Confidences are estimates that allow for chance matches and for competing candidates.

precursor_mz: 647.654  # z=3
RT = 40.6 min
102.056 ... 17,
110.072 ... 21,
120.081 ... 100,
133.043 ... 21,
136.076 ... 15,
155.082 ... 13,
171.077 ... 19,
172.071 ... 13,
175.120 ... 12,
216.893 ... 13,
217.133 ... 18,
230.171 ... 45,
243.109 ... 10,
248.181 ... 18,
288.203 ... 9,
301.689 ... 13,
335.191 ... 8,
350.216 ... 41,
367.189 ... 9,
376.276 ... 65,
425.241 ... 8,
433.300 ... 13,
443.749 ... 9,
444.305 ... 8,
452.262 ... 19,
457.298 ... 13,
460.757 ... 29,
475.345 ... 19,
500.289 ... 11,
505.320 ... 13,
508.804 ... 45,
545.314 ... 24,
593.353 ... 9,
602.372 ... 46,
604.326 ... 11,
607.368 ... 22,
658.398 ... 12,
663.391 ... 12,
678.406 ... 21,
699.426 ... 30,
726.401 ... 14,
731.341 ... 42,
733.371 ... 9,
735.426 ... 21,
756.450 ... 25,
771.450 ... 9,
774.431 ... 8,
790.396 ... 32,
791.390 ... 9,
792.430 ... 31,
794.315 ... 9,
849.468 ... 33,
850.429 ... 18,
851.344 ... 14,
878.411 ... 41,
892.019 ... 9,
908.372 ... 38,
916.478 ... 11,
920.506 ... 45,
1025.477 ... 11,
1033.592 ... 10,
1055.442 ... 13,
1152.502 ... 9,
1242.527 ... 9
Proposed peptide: (+229.16)-EEENFFC(+57.02)GPPEK(+229.16)
P(correct): 99%
Mods: a TMT 6/10/11-plex tag on the N-terminus, carbamidomethylation on C7 and a TMT 6/10/11-plex tag on K12
Calculated monoisotopic mass: 1939.9392 Da
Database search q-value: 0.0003
Neutral mass: 1939.940 Da
Residues whose order the peaks leave open: E1-N4
Peak assignments:
102.056 ... 17 [imm E],
110.072 ... 21 [?],
120.081 ... 100 [imm F],
133.043 ... 21 [imm C(cam)],
136.076 ... 15 [?],
155.082 ... 13 [?],
171.077 ... 19 [?],
172.071 ... 13 [?],
175.120 ... 12 [?],
216.893 ... 13 [?],
217.133 ... 18 [?],
230.171 ... 45 [tag ion],
243.109 ... 10 [?],
248.181 ... 18 [?],
288.203 ... 9 [?],
301.689 ... 13 [y3^2+],
335.191 ... 8 [?],
350.216 ... 41 [y4^2+],
367.189 ... 9 [?],
376.276 ... 65 [y1],
425.241 ... 8 [?],
433.300 ... 13 [?],
443.749 ... 9 [?],
444.305 ... 8 [?],
452.262 ... 19 [?],
457.298 ... 13 [?],
460.757 ... 29 [?],
475.345 ... 19 [?],
500.289 ... 11 [?],
505.320 ... 13 [y2],
508.804 ... 45 [?],
545.314 ... 24 [?],
593.353 ... 9 [?],
602.372 ... 46 [y3],
604.326 ... 11 [?],
607.368 ... 22 [?],
658.398 ... 12 [?],
663.391 ... 12 [?],
678.406 ... 21 [?],
699.426 ... 30 [y4],
726.401 ... 14 [?],
731.341 ... 42 [b4],
733.371 ... 9 [?],
735.426 ... 21 [?],
756.450 ... 25 [y5],
771.450 ... 9 [?],
774.431 ... 8 [?],
790.396 ... 32 [?],
791.390 ... 9 [?],
792.430 ... 31 [?],
794.315 ... 9 [?],
849.468 ... 33 [?],
850.429 ... 18 [?],
851.344 ... 14 [?],
878.411 ... 41 [b5],
892.019 ... 9 [?],
908.372 ... 38 [?],
916.478 ... 11 [y6],
920.506 ... 45 [?],
1025.477 ... 11 [b6],
1033.592 ... 10 [?],
1055.442 ... 13 [?],
1152.502 ... 9 [?],
1242.527 ... 9 [b8]

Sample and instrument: The sample derives from Rattus norvegicus. Conditions of this sample: material: adenohypophysis; multiplexed conditions: negative control and GnRH (gonadorelin) treated. Enzymatic digestion was performed using trypsin. Precursors were fragmented using HCD; instrument: Q Exactive HF.